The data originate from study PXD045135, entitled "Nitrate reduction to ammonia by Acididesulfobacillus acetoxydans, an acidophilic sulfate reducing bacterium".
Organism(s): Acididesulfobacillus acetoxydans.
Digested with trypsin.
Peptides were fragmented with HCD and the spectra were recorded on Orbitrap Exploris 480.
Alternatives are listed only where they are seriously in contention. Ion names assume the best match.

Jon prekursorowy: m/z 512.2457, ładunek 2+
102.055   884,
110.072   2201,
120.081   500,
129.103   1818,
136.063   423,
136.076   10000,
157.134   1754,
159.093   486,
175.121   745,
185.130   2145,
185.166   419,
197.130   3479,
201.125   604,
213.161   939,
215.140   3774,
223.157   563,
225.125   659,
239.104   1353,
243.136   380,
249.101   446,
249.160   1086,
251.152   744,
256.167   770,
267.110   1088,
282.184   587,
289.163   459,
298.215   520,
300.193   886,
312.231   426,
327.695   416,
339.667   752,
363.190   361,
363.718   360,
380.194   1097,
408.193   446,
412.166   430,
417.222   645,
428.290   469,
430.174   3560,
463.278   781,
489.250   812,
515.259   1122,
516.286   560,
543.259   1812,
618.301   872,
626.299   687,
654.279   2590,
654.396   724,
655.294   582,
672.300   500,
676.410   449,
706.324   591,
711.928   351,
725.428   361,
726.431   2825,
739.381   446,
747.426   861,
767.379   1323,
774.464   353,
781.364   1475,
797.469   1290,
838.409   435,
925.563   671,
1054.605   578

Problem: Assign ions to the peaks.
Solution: y2 +YG at 239.104; y4 +HI at 489.250; y5 +E at 618.301; y6 +Y at 781.364; b2 +EL at 243.136; b5 +YEH at 672.300; b2-H2O at 225.125; b6-H2O at 767.379; a1 at 102.055; a2 at 215.140; internal-EHI at 380.194; internal-YEH-H2O at 412.166; internal-YEH at 430.174; internal-LYEH at 543.259; H immonium at 110.072; Y immonium at 136.076

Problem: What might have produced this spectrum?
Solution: ELYEHIYG, probable, 90%
Likely interfering peptide: LAAIIEKAPLVQGGR (3+, m/z 512.65): y1 at 175.121; b2 at 185.130; b3 at 256.167; y3 at 289.163; y4 at 417.222; y7 at 726.431; y8 at 797.469; y9 at 925.563; y10 at 1054.605